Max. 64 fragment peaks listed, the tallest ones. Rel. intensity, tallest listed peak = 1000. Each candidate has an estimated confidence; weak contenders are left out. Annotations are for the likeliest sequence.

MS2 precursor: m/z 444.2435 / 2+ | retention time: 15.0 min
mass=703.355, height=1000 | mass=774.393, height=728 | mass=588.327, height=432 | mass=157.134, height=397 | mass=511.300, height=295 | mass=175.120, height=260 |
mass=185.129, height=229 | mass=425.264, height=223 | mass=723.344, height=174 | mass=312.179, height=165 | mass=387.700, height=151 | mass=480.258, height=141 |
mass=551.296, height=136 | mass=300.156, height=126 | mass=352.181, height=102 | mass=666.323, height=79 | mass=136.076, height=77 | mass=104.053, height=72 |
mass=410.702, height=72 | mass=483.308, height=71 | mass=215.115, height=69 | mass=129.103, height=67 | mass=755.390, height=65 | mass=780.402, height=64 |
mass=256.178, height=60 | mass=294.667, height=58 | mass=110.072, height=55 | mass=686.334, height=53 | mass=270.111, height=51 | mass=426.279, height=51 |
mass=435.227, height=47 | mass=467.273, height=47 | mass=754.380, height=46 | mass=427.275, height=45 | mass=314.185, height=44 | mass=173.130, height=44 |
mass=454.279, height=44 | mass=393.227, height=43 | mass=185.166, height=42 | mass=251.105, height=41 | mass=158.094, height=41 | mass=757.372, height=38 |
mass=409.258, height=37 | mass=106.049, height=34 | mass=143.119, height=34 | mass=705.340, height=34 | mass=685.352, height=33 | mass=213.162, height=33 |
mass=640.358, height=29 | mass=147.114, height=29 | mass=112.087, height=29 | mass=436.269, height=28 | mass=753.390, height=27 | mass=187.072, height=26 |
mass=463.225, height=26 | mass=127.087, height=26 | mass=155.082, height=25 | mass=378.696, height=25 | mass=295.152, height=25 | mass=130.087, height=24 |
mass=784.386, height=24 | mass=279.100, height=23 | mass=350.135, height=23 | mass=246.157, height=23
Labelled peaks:
| m/z | ion |
|---|---|
| 175.12 | y1 +R |
| 312.18 | y2 +H |
| 425.26 | y3 +L |
| 588.33 | y4 +Y |
| 294.67 | y4(2+) |
| 703.36 | y5 +D |
| 352.18 | y5(2+) |
| 774.39 | y6 +A |
| 387.70 | y6(2+) |
| 185.13 | b2 +LA |
| 300.16 | b3 +D |
| 463.23 | b4 +Y |
| 158.09 | y1-17 |
| 295.15 | y2-17 |
| 686.33 | y5-17 |
| 757.37 | y6-17 |
| 378.70 | y6-18(2+) |
| 157.13 | a2 |
| 435.23 | a4 |
| 187.07 | AD internal |
| 251.11 | DY-28 internal |
| 279.10 | DY internal |
| 350.14 | ADY internal |
| 110.07 | immonium H |
| 112.09 | immonium R-17 |
| 136.08 | immonium Y |
Best hit: LADYLHR
Estimated confidence: 99%
PTMs: none
Monoisotopic mass: 886.4661 Da
Mass error: +7.1 ppm
Share of listed intensity explained: 66%
From protein: Histidinol-phosphate aminotransferase (hisC, Q72DA0)
Location: 251-257
Species: Nitratidesulfovibrio vulgaris
Probably mixed in: RVPTGPGDASFAR (3+, m/z 444.24): y2 246.16, b2 256.18, y3 393.23, b4 454.28, y4 480.26, b5 511.30, y5 551.30, y6 666.32, y7 723.34, b8 780.40

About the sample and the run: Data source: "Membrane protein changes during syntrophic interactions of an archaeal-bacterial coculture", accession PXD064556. The study's record names Nitratidesulfovibrio vulgaris str. Hildenborough and Methanococcus maripaludis S2. The sample: material: whole cells; medium: CCMA medium, anaerobic, 37 °C; time: stationary phase. The peptides result from digestion with trypsin. Mass spectrometer: Orbitrap Exploris 480. Fragmentation method: HCD.